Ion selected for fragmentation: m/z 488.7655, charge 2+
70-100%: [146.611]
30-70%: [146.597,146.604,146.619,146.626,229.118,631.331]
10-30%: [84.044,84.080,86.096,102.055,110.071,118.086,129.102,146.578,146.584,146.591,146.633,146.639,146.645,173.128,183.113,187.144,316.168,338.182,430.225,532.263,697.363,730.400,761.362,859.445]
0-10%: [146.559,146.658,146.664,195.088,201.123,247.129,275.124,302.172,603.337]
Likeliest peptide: SIHHGVVEV
Assignment confidence: 99%
Formula: C43H69N13O13 | Precursor mass error: +2.7 ppm | Species: Homo sapiens | Observed mass: 975.516 Da
Marked peaks:
mz,ion
84.044,immonium E-H2O
86.096,immonium L/I
102.055,immonium E
110.071,immonium H
118.086,y1
173.128,a2
183.113,b2-H2O
201.123,b2
229.118,y2-H2O
247.129,y2
316.168,b6²⁺
338.182,b3
430.225,b8²⁺
532.263,b5
603.337,a6
631.331,b6
730.400,b7
859.445,b8

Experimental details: organism=Homo sapiens. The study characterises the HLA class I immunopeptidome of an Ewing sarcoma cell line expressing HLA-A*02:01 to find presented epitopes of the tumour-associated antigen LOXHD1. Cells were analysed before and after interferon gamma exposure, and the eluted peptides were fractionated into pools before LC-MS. The sample: run type: fraction series; strain: SK-N-MC expressing HLA-A*02:01; material: cells; health: Ewing sarcoma; treatment: interferon gamma; dose: 100 IU/mL; time: 24 h; extract: HLA class I peptides (bb7.2 immunoprecipitation); fraction: 5. Protease digestion: not performed. Setup: Orbitrap Fusion, HCD.